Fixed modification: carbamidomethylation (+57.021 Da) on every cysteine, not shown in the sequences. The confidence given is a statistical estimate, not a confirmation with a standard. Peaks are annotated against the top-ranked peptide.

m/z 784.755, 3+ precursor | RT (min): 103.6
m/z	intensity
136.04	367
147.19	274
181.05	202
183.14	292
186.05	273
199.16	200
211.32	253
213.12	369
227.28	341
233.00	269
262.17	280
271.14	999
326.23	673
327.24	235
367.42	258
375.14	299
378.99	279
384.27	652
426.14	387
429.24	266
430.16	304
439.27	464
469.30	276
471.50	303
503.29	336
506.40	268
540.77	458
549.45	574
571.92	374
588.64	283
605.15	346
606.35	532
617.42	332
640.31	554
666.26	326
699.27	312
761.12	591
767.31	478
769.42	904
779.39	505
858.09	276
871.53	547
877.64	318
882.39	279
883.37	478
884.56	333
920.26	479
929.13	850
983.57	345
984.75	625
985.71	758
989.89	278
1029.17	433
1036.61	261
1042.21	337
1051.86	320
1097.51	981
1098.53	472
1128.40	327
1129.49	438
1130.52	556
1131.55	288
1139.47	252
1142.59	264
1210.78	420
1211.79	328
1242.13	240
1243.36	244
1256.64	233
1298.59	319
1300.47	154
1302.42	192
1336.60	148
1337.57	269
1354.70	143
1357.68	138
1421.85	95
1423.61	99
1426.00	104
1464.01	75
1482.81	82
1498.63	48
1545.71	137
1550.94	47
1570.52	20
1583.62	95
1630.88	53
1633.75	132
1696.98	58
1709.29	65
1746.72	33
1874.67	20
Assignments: y2+ (262.17); y3+ (375.14); y4+ (503.29); y5+ (640.31); y6+ (769.42); y7+ (882.39); y8+ (983.57); y9+ (1097.51); y9++ (549.45); y10+ (1210.78); y20+++ (761.12); b3+ (271.14); b4+ (384.27); b11+ (1142.59); b11++ (571.92); b17+++ (617.42); b18++ (989.89); b10-H2O++ (506.40); a5+ (469.30); y9+ isotope (1098.53); y10+ isotope (1211.79)
Candidate peptides:
* AAQLLDKDSSIINTLEHQLSR 99%
Modifications: none
Explained intensity: 33%
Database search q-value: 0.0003
Protein match: BOS complex subunit ncln (ncln, Q6NZ07)
Location: 473-493
Protein's organism: Danio rerio
Order taken from the database: A2-Q3, L5-I11, S20-R21

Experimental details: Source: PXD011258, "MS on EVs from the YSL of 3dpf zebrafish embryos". The sample was sourced from Danio rerio. For digestion, trypsin was used. Mass spectrometer LTQ Orbitrap, fragmentation HCD. Fragments were measured at unit resolution, so match them within 0.5 m/z.